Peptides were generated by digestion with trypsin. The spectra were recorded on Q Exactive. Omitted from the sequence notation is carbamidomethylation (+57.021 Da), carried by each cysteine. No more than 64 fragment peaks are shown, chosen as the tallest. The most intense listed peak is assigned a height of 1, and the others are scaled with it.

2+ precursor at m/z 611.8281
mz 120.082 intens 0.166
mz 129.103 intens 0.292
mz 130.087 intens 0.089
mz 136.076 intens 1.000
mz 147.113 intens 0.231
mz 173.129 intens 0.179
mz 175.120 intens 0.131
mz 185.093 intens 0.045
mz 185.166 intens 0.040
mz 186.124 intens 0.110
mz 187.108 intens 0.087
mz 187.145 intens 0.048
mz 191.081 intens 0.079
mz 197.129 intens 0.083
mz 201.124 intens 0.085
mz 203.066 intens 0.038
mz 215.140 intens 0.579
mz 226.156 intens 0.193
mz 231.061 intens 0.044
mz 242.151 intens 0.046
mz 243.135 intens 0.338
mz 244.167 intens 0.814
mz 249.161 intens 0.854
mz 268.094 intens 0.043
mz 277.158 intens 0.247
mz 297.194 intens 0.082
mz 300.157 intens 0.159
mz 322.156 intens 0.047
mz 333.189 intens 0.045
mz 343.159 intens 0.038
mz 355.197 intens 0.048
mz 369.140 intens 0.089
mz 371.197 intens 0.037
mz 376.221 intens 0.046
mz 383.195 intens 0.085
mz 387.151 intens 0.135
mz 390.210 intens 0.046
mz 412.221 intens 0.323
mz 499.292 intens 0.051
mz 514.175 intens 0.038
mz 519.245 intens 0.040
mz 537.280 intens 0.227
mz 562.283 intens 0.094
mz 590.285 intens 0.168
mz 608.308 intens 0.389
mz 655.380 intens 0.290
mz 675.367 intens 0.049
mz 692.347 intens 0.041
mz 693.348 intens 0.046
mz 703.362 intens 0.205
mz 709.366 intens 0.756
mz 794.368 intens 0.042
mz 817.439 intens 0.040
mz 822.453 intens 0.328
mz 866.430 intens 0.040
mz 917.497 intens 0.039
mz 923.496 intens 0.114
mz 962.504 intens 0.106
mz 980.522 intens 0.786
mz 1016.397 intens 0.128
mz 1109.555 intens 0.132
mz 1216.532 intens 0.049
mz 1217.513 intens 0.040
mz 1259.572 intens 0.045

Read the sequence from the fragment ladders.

The neutral mass of the precursor (m/z 611.8281, 2+) is 1221.642 Da.

y ions, from the C-terminus, starting at water plus a proton (19.018):
y1 175.120: +156.102 = R
y3 390.210: +215.090 = a gap that fits N + T, or Q + S (order open)
y4 537.280: +147.070 = F
y6 709.366: +172.086 = a gap that fits A + T (order open)
y7 822.453: +113.087 = L/I
y8 923.496: +101.043 = T
y9 980.522: +57.026 = G
y10 1109.555: +129.033 = E
Whole peptide (MH+) minus the last y ion: 113.09 = L/I

b series (read from the N-terminus; start 1.007, a proton):
b2 243.135: +242.128 = a gap that fits E + L/I, or K + N (order open)
b3 300.157: +57.022 = G

Partial sequence: LEGTL[172.086 Da]F[215.090 Da]R. I and L are not distinguished.

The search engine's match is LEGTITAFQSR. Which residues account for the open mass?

The gap of 172.086 is TA, calculated 172.085.
The gap of 215.090 is QS, calculated 215.091.
The peptide's calculated mass is 1221.635 Da.

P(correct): 99%
Annotated peaks:
980.522,y9
709.366,y6
215.140,a2
243.135,b2
822.453,y7
537.280,y4
120.082,immonium F
300.157,b3
1109.555,y10
175.120,y1
923.496,y8
962.504,y9-18
383.195,b4-18
390.210,y3
692.347,y6-17